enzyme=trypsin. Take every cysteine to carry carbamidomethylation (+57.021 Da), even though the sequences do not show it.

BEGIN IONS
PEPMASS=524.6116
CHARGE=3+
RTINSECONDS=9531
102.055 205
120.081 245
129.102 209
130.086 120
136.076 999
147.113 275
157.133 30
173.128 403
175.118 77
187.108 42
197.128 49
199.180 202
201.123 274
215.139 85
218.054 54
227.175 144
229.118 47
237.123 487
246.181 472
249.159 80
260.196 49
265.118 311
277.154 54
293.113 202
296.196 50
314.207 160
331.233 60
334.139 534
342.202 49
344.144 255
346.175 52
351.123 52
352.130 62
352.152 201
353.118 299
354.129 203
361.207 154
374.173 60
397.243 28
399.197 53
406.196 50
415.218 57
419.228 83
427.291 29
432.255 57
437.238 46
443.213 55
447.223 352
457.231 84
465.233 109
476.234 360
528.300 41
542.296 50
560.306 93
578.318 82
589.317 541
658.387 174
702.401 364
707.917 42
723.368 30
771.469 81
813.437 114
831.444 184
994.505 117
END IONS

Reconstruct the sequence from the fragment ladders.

The 3+ precursor ion, m/z 524.6116, has neutral mass 1570.813 Da.

y ions, from the C-terminus, starting at water plus a proton (19.018):
y1 147.113: +128.095 = K
y2 246.181: +99.068 = V
y3 361.207: +115.026 = D
y4 476.234: +115.027 = D
y5 589.317: +113.083 = L/I
y6 702.401: +113.084 = L/I
y7 831.444: +129.043 = E
y8 994.505: +163.061 = Y
From the final y ion to the whole peptide (MH+): 577.32 = a stretch of undetermined residues

b ladder as read from the N-terminus, with a proton (1.007) as the base:
b2 265.118: +264.111 = tentatively T + Y, order unknown
b3 352.152: +87.034 = S
b4 465.233: +113.081 = L/I
b5 578.318: +113.085 = L/I

Reading, N- to C-terminus: <gap 264.111>SLLYELLDDVK (unresolved stretches are given as masses). L is written for L/I.

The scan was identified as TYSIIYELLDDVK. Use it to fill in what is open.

The gap of 264.111 is TY, calculated 264.111.
The peptide's calculated mass is 1570.813 Da.

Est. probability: 0.99
Explained peaks: 102.055 = immonium E, 129.102 = y(1)-H2O, 130.086 = y(1)-NH3, 136.076 = immonium Y, 147.113 = y(1), 199.180 = int(II-CO), 227.175 = int(II), 229.118 = int(LD), 237.123 = a(2), 246.181 = y(2), 249.159 = int(IY-CO), 265.118 = b(2), 277.154 = int(IY), 293.113 = int(YE), 334.139 = b(3)-H2O, 342.202 = int(LLD), 344.144 = int(LDD), 352.152 = b(3), 361.207 = y(3), 406.196 = int(IYE), 437.238 = a(4), 443.213 = int(LDDV), 447.223 = b(4)-H2O, 457.231 = int(LLDD), 465.233 = b(4), 476.234 = y(4), 560.306 = b(5)-H2O, 578.318 = b(5), 589.317 = y(5), 702.401 = y(6), 723.368 = b(6)-H2O, 813.437 = y(7)-H2O, 831.444 = y(7), 994.505 = y(8)
Likely co-fragmented peptide: TVIIMELINNVALK [z=3] - 201.123 = b(2), 260.196 = y(2), 314.207 = b(3), 331.233 = y(3), 427.291 = b(4), 658.387 = y(6), 771.469 = y(7)